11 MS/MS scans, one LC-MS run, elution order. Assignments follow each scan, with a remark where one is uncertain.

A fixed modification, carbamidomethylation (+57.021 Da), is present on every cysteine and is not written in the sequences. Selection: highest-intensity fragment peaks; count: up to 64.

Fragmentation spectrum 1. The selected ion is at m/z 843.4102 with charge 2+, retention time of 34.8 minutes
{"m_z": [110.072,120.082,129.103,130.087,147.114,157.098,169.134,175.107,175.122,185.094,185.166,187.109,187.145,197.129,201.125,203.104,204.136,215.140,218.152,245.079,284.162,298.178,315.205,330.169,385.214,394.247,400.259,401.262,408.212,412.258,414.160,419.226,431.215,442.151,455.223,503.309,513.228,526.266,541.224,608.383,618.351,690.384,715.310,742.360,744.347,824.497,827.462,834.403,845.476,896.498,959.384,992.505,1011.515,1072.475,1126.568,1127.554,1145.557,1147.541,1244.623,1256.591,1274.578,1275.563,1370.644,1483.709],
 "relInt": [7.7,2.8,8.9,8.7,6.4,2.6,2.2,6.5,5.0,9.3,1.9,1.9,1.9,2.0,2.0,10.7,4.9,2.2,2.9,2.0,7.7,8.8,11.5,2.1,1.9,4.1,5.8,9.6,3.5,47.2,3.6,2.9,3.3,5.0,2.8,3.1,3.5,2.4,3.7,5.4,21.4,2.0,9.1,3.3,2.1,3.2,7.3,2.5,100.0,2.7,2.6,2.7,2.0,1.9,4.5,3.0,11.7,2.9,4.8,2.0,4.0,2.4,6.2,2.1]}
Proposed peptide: TTLDEN[+0.9840]DCKPVPPAK
P(correct): 95%
Lower-ranked matches: none found
Matched peaks: 129.103 y1-H2O, 130.087 y1-NH3, 147.114 y1, 175.107 a2, 185.094 b2-H2O, 201.125 y2-NH3, 203.104 b2, 218.152 y2, 298.178 b3-H2O, 315.205 y3, 330.169 internal TLD, 394.247 y4-H2O, 412.258 y4, 431.215 b4, 608.383 y6, 742.360 y13²⁺, 834.403 parent-H2O²⁺, 896.498 y8, 1011.515 y9, 1126.568 y10, 1274.578 b11, 1370.644 y12, 1483.709 y13

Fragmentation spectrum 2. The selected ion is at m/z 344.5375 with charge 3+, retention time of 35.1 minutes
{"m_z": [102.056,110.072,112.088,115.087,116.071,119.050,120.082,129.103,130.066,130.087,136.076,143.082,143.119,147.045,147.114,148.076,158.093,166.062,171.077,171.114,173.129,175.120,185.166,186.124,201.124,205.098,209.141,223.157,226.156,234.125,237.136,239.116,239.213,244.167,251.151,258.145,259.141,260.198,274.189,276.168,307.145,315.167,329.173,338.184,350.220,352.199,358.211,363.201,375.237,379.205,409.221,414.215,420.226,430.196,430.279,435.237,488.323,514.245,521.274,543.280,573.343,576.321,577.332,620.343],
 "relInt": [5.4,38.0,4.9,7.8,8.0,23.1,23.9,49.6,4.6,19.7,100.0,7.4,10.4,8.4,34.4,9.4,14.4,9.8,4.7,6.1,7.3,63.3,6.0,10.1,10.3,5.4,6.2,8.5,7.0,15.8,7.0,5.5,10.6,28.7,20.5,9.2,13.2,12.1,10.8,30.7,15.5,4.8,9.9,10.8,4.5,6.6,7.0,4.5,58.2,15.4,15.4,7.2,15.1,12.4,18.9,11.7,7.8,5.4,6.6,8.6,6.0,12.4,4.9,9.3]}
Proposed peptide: GKEDLLVTR isolated at M+1
P(correct): 99%
Lower-ranked matches: none found
Matched peaks: 102.056 E immonium, 112.088 R-NH3 immonium, 158.093 y1-NH3, 175.120 y1, 186.124 b2, 259.141 y2-NH3, 276.168 y2, 315.167 b3, 358.211 y3-NH3, 375.237 y3, 420.226 b8-NH3²⁺, 430.196 b4, 488.323 y4, 543.280 b5

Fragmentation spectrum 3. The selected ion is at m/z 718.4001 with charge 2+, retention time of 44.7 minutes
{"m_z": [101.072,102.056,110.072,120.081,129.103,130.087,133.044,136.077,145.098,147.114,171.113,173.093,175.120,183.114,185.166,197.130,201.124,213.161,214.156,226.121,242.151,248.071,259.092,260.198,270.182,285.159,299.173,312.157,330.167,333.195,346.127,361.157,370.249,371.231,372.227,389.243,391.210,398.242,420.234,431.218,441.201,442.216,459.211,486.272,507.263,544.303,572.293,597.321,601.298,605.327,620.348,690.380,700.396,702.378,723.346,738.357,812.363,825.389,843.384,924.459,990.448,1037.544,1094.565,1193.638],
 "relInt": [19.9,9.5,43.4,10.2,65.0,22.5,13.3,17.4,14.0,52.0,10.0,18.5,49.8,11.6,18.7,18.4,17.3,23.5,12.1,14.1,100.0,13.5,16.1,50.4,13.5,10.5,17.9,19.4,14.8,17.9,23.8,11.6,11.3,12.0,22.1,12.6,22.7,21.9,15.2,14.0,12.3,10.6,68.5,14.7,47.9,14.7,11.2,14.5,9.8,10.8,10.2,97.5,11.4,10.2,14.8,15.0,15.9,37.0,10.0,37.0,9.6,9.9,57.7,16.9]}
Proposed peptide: GAIVGIVSHDNPQK isolated at M+1
P(correct): 90%
Lower-ranked matches: none found
Matched peaks: 101.072 a2, 110.072 H immonium, 129.103 y1-H2O, 130.087 y1-NH3, 147.114 y1, 214.156 a3, 242.151 b3, 270.182 internal IVG, 370.249 a5, 372.227 y3, 398.242 b5, 486.272 y4, 572.293 b12-NH3²⁺, 597.321 y11²⁺, 601.298 y5, 738.357 y6, 825.389 y7, 924.459 y8, 1037.544 y9, 1094.565 y10, 1193.638 y11

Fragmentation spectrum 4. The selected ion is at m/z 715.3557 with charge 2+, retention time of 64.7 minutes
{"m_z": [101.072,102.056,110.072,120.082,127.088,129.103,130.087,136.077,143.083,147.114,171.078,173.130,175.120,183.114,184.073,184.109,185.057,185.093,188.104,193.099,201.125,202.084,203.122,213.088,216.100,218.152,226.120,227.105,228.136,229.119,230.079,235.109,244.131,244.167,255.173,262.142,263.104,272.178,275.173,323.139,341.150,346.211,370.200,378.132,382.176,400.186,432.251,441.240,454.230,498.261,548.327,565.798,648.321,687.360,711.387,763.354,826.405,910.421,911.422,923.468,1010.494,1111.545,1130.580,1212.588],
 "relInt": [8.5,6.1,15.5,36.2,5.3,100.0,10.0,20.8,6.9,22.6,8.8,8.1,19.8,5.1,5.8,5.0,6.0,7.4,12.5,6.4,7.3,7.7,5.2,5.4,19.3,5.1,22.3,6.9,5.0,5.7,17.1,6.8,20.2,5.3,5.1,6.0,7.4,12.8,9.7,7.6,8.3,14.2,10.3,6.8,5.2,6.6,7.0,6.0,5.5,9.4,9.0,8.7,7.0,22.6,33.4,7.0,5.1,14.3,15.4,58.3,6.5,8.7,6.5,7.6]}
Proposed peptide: NTTTVFDSEGLDK isolated at M+3
P(correct): 90%
Lower-ranked matches: none found
Matched peaks: 102.056 E immonium, 120.082 F immonium, 129.103 y1-H2O, 130.087 y1-NH3, 147.114 y1, 188.104 a2, 216.100 b2, 244.131 y2-H2O, 262.142 y2, 382.176 y7²⁺, 400.186 b4-H2O, 432.251 y4, 648.321 y6, 763.354 y7, 910.421 y8, 911.422 y8 isotope

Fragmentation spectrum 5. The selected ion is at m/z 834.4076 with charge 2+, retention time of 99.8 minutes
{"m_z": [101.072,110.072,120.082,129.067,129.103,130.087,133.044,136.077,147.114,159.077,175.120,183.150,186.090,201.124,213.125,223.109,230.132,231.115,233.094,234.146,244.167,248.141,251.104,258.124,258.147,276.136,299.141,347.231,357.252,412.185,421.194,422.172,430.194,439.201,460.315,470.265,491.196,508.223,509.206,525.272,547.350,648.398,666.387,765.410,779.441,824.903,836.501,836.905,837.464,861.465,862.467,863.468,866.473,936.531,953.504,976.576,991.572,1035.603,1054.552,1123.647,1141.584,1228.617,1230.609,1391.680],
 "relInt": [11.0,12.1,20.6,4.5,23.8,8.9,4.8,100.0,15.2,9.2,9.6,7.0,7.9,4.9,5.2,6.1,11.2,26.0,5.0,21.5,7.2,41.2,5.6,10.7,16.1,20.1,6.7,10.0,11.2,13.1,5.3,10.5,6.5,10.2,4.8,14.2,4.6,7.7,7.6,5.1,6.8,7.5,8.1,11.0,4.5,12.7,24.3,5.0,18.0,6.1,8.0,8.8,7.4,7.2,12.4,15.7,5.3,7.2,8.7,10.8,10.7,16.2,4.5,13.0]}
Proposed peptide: QFYSSTSSMTSLLSK isolated at M+1
P(correct): 99%
Lower-ranked matches: none found
Matched peaks: 101.072 a1, 120.082 F immonium, 129.103 y1-H2O, 130.087 y1-NH3, 136.077 Y immonium, 147.114 y1, 201.124 internal SL, 223.109 internal YS-CO, 233.094 internal YS-H2O, 234.146 y2, 248.141 a2, 251.104 internal YS, 258.124 b2-H2O, 276.136 b2, 347.231 y3, 421.194 b3-H2O, 422.172 b3-NH3, 439.201 b3, 460.315 y4, 508.223 b4-H2O, 509.206 b4-NH3, 547.350 y5, 648.398 y6, 779.441 y7, 824.903 parent-H2O²⁺, 866.473 y8, 953.504 y9, 1054.552 y10, 1141.584 y11, 1228.617 y12, 1391.680 y13

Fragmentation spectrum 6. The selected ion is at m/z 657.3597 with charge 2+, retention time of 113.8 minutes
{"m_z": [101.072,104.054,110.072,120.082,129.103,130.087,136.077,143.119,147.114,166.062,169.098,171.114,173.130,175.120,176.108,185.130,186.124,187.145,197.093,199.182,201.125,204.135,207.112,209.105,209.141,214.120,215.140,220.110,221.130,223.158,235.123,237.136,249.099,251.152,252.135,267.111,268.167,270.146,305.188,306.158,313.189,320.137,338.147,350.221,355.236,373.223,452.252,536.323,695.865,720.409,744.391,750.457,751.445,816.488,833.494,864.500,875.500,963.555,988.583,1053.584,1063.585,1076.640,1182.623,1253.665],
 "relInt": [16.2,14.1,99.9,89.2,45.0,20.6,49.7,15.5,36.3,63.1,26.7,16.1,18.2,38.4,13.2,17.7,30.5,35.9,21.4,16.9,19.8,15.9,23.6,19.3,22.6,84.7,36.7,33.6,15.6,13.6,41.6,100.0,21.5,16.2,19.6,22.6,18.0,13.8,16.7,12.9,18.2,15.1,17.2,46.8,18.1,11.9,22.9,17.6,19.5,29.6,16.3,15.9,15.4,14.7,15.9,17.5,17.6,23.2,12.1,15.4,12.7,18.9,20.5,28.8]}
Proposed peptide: FTTELSLFPTR isolated at M+2
P(correct): 70%
Lower-ranked matches: other [30%]
Matched peaks: 120.082 F immonium, 175.120 y1, 221.130 a2, 373.223 y3, 720.409 y6, 833.494 y7, 1063.585 y9

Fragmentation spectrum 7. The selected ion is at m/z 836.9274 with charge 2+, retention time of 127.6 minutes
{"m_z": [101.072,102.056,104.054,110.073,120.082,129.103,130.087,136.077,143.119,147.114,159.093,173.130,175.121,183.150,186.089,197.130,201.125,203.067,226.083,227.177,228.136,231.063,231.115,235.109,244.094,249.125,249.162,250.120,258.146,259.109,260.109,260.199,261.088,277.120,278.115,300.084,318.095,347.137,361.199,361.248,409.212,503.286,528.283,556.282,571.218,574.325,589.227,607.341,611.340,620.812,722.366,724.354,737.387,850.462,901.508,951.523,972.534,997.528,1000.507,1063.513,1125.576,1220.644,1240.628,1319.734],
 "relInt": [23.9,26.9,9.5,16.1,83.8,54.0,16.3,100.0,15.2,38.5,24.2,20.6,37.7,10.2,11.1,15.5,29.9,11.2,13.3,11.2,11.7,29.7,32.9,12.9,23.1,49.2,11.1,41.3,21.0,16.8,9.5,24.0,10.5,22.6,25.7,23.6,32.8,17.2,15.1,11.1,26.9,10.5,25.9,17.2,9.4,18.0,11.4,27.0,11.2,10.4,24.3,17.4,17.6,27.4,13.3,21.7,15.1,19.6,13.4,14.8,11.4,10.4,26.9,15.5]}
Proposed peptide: EFENSLLTYANELK isolated at M+2
P(correct): 98%
Lower-ranked matches: none found
Matched peaks: 102.056 a1, 120.082 F immonium, 129.103 y1-H2O, 130.087 y1-NH3, 136.077 Y immonium, 147.114 y1, 249.125 a2, 259.109 b2-H2O, 260.199 y2, 277.120 b2, 503.286 y4, 574.325 y5, 589.227 b5-H2O, 737.387 y6, 951.523 y8

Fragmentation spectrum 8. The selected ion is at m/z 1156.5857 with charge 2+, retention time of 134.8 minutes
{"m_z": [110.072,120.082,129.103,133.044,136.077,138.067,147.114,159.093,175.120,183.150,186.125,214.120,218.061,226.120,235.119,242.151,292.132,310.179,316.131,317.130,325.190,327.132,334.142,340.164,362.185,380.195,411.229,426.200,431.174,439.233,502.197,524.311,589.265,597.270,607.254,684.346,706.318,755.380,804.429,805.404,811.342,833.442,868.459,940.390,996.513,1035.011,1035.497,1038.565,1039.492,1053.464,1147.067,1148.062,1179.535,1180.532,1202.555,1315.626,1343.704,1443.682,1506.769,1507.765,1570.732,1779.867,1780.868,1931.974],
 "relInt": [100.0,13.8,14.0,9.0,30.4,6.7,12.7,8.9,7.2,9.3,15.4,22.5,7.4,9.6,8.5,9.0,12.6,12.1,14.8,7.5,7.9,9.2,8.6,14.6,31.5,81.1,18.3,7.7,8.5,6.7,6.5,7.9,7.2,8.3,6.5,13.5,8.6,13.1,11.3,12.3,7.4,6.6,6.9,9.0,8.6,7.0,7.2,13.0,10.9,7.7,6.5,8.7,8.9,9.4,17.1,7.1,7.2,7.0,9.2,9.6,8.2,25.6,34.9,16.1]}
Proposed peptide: ELHPDNVYAYIQLACITYK isolated at M+1
P(correct): 99%
Lower-ranked matches: none found
Matched peaks: 110.072 H immonium, 129.103 y1-H2O, 133.044 C(cam) immonium, 136.077 Y immonium, 147.114 y1, 186.125 internal NV-CO, 214.120 internal NV, 235.119 internal HP, 242.151 internal IQ, 310.179 y2, 327.132 internal PDN, 362.185 b3-H2O, 380.195 b3, 411.229 y3, 426.200 internal PDNV, 524.311 y4, 589.265 internal PDNVY, 684.346 y5, 706.318 b6, 755.380 y6, 805.404 b14-H2O²⁺, 868.459 y7, 996.513 y8, 1035.011 y17²⁺, 1039.492 b9, 1147.067 parent-H2O²⁺, 1202.555 b10, 1315.626 b11, 1343.704 y11, 1443.682 b12, 1506.769 y12, 1507.765 y12 isotope, 1931.974 y16

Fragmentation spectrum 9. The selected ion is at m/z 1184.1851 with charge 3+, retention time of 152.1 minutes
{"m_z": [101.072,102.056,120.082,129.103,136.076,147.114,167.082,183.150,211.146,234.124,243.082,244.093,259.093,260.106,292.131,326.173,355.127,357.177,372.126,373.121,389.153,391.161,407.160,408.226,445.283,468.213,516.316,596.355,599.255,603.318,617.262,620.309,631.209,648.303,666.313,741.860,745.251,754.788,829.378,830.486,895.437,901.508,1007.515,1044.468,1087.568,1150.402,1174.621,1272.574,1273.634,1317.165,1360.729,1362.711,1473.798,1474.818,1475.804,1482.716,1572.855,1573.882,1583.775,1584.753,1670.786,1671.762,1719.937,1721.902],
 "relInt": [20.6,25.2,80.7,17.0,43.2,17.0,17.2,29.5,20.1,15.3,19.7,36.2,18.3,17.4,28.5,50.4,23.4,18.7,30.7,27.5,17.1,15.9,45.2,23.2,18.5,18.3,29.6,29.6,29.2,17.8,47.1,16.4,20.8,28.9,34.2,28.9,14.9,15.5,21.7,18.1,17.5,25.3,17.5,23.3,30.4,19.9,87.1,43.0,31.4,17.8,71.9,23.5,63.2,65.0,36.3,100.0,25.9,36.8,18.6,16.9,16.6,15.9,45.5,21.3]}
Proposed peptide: QMELDPCDEENFEELSTPIDLSQYEENFK isolated at M+1
P(correct): 90%
Lower-ranked matches: none found
Matched peaks: 101.072 a1, 102.056 E immonium, 120.082 F immonium, 129.103 y1-H2O, 136.076 Y immonium, 147.114 y1, 243.082 b2-NH3, 260.106 b2, 326.173 internal LDP, 372.126 b3-NH3, 373.121 internal DPC, 389.153 b3, 391.161 internal ENF, 408.226 y3, 599.255 b5-H2O, 617.262 b5, 631.209 internal PCDEE, 648.303 y5-H2O, 666.313 y5, 741.860 y12²⁺, 745.251 internal PCDEEN, 829.378 y6, 1044.468 y8, 1272.574 y10, 1482.716 y12, 1583.775 y13, 1670.786 y14

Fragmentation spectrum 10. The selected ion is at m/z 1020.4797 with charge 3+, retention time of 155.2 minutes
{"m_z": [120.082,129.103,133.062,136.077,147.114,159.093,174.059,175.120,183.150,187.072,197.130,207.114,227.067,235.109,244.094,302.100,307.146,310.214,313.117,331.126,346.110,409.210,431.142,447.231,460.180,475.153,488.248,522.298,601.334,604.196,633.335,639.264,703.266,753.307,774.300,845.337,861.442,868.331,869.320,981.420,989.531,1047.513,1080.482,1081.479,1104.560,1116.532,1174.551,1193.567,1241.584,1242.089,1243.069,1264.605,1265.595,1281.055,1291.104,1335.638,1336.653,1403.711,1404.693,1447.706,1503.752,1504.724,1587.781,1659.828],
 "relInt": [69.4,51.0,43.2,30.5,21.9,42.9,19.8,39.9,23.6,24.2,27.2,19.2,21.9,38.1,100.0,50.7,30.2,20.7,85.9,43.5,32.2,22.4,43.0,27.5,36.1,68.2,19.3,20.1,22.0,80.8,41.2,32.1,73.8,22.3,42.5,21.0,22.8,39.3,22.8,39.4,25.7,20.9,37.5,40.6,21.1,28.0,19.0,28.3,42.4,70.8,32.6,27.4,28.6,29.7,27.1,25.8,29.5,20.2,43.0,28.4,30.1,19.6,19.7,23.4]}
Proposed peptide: DQSFVSYDDENVQQWLDKLDSVSNAR isolated at M+1
P(correct): 99%
Lower-ranked matches: none found
Matched peaks: 120.082 F immonium, 136.077 Y immonium, 159.093 W immonium, 175.120 y1, 227.067 b2-NH3, 244.094 b2, 313.117 b3-H2O, 331.126 b3, 447.231 y4, 460.180 b4-H2O, 633.335 y6, 861.442 y8, 989.531 y9, 1104.560 y10, 1116.532 y19²⁺, 1241.584 y21²⁺, 1242.089 y21²⁺ isotope, 1291.104 y22²⁺, 1403.711 y12, 1659.828 y14

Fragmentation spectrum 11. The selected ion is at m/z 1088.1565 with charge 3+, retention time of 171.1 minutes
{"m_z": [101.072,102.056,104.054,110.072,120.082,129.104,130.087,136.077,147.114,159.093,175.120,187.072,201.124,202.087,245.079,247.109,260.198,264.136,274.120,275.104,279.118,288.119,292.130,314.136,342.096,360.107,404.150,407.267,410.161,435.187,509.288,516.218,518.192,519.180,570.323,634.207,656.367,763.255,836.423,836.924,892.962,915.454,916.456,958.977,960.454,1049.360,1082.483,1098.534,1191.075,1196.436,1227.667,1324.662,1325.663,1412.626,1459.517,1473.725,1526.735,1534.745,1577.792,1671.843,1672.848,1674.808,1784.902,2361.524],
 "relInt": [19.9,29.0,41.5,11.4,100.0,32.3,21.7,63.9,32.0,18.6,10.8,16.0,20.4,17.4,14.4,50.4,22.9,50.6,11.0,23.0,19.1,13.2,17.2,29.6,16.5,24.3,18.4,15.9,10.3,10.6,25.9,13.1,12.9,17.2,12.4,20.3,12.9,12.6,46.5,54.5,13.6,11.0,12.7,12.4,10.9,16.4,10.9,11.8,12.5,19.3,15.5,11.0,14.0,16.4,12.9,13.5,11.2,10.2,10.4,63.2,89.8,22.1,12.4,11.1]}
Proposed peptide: QYEDDETGEFMMLPTDMALKEESYFLK isolated at M+2
P(correct): 90%
Lower-ranked matches: none found
Matched peaks: 101.072 a1, 102.056 E immonium, 104.054 M immonium, 120.082 F immonium, 129.104 y1-H2O, 130.087 y1-NH3, 136.077 Y immonium, 147.114 y1, 187.072 internal GE, 245.079 internal ED, 260.198 y2, 264.136 a2, 274.120 b2-H2O, 275.104 b2-NH3, 279.118 internal FM, 288.119 internal ETG, 292.130 b2, 314.136 internal PTD, 342.096 internal EDD-H2O, 360.107 internal EDD, 404.150 b3-NH3, 407.267 y3, 410.161 internal FMM, 435.187 internal TGEF, 516.218 internal PTDMA, 518.192 b4-H2O, 519.180 b4-NH3, 570.323 y4, 634.207 b5-NH3, 763.255 b6-NH3, 836.423 y14²⁺, 836.924 y14²⁺ isotope, 892.962 y15²⁺, 915.454 y7, 916.456 y7 isotope, 1049.360 b9-H2O, 1196.436 b10-H2O, 1227.667 y10, 1459.517 b12-NH3, 1473.725 y12, 1671.843 y14, 1672.848 y14 isotope, 1784.902 y15

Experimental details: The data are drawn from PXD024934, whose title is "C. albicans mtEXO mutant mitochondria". Derived from Candida albicans. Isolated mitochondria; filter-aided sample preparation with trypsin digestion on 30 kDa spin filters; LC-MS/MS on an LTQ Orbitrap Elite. Sample conditions: material: isolated mitochondria; extract: FASP trypsin digest. Digestion was done with trypsin. The mass spectrometer used was LTQ Orbitrap Elite, with HCD as the fragmentation method.